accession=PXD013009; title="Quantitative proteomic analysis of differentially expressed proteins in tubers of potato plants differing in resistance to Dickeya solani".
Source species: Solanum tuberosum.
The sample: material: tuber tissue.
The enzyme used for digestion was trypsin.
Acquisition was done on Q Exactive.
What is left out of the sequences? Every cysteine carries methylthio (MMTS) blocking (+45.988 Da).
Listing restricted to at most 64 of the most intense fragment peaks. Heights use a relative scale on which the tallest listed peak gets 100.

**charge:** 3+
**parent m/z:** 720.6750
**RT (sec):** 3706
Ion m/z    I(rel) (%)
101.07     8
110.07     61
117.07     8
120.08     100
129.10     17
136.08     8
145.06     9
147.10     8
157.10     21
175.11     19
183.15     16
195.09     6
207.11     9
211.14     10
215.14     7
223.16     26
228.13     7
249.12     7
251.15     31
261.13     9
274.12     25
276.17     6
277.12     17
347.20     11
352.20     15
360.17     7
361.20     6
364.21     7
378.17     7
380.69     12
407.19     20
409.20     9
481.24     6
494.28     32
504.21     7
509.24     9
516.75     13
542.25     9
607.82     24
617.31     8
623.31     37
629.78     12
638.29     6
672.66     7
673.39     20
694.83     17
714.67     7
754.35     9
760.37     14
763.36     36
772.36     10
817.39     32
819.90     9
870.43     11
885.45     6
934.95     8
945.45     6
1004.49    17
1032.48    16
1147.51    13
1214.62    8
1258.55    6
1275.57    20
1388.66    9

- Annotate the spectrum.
  y_2 at 276.17; y_3 at 347.20; y_5 at 623.31; y_6 at 760.37; y_6++ at 380.69; y_7 at 817.39; y_7++ at 409.20; y_8 at 945.45; y_9 at 1032.48; y_9++ at 516.75; y_10 at 1147.51; y_11 at 1275.57; y_11++ at 638.29; y_12 at 1388.66; y_12++ at 694.83; y_13++ at 763.36; y_14++ at 819.90; y_15++ at 870.43; y_16++ at 934.95; b_2 at 145.06; b_7 at 772.36; b_8 at 885.45; y_11-NH3 at 1258.55; y_11-NH3++ at 629.78; b_3-H2O at 274.12; b_5-H2O at 504.21; b_7-H2O at 754.35; a_2 at 117.07; precursor-H2O+++ at 714.67; int(GH) at 195.09; int(TL) at 215.14; int(LH-CO) at 223.16; int(LH) at 251.15; int(TLH) at 352.20; int(ETLH) at 481.24; H immonium at 110.07; F immonium at 120.08

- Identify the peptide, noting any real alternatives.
  1) GSFETLHIQDSQGHEFATR, 99%

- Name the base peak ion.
  The signal at m/z 120.08 is annotated F immonium: the immonium ion of phenylalanine.

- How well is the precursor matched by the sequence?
  Expected m/z 720.6750; deviation 0.0 ppm.